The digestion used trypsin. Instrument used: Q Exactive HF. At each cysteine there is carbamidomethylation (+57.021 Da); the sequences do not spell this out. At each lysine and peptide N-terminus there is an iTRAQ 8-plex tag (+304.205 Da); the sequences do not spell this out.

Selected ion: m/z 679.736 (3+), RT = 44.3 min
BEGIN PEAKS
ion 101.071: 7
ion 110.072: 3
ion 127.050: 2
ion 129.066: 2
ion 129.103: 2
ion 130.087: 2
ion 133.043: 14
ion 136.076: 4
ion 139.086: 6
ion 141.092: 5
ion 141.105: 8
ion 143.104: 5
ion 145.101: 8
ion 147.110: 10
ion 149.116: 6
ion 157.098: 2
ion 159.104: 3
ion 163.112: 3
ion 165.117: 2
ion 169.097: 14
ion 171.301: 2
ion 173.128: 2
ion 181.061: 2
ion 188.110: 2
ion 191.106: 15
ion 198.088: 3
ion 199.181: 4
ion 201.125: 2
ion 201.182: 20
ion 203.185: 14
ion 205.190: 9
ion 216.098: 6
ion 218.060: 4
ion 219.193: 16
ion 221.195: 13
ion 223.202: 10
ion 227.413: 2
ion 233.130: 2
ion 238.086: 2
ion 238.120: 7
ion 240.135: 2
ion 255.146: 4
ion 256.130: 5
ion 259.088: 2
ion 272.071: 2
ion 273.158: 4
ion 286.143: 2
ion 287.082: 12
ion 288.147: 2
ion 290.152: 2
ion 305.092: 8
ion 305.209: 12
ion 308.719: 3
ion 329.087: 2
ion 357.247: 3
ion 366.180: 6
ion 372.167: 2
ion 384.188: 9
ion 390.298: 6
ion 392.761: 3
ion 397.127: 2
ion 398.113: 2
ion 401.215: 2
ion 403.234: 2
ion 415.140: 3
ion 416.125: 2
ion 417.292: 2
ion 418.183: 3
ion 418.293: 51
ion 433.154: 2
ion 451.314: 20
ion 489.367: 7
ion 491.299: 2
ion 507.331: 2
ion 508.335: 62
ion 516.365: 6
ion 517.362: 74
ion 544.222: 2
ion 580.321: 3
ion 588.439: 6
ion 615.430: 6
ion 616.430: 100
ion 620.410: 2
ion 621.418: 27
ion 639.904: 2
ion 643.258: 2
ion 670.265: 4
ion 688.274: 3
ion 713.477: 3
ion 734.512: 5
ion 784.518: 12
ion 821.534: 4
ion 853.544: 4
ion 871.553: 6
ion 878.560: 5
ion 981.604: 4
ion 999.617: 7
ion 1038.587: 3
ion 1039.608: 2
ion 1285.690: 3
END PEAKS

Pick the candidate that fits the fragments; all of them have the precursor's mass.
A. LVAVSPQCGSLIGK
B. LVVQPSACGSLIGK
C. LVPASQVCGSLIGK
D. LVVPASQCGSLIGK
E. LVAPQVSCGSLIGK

D (LVVPASQCGSLIGK). Tally of matched b and y ions: 11 for A, 11 for B, 10 for C, 14 for D and 10 for E.

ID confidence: very high
Peaks accounted for:
immonium Q: 101.071
immonium C(cam): 133.043
int(PA): 169.097
int(SQ-H2O): 198.088
int(SQ): 216.098
int(CGS): 305.092
whole tag: 305.209
int(PASQ): 384.188
a(1): 390.298
b(1): 418.293
y(1): 451.314
a(2): 489.367
y(2): 508.335
b(2): 517.362
a(3): 588.439
b(3): 616.430
y(3): 621.418
b(4): 713.477
y(4): 734.512
b(5): 784.518
y(5): 821.534
b(6)-H2O: 853.544
b(6): 871.553
y(6): 878.560
b(7)-H2O: 981.604
b(7): 999.617
y(7): 1038.587
b(10)-H2O: 1285.690